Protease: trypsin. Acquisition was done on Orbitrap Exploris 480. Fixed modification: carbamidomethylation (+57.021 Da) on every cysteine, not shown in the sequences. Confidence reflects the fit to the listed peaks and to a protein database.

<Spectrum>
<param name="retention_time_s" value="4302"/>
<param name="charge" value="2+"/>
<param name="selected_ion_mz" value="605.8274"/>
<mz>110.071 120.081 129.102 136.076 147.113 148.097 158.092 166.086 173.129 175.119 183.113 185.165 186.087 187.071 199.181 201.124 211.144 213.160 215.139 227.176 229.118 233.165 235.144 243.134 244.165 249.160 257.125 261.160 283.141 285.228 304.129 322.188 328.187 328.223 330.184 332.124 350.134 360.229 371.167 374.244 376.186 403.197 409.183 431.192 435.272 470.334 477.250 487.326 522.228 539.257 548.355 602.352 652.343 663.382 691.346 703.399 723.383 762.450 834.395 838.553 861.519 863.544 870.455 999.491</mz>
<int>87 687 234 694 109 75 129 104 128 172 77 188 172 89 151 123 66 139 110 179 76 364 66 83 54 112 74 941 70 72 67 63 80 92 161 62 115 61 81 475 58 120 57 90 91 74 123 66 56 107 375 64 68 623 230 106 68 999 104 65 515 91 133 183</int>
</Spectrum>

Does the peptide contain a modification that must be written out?
None.

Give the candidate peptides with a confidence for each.
EGYVVDILFR
Match probability: 99%

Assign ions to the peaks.
immonium F = 120.081, immonium Y = 136.076, y1-NH3 = 158.092, y1 = 175.119, b2 = 187.071, internal IL-CO = 199.181, internal DI-CO = 201.124, internal IL = 227.176, internal DI = 229.118, internal LF-CO = 233.165, internal LF = 261.160, y2 = 322.188, internal VDI = 328.187, b3-H2O = 332.124, b3 = 350.134, internal ILF = 374.244, b4-H2O = 431.192, y3 = 435.272, y4 = 548.355, y5 = 663.382, y6 = 762.450, y7 = 861.519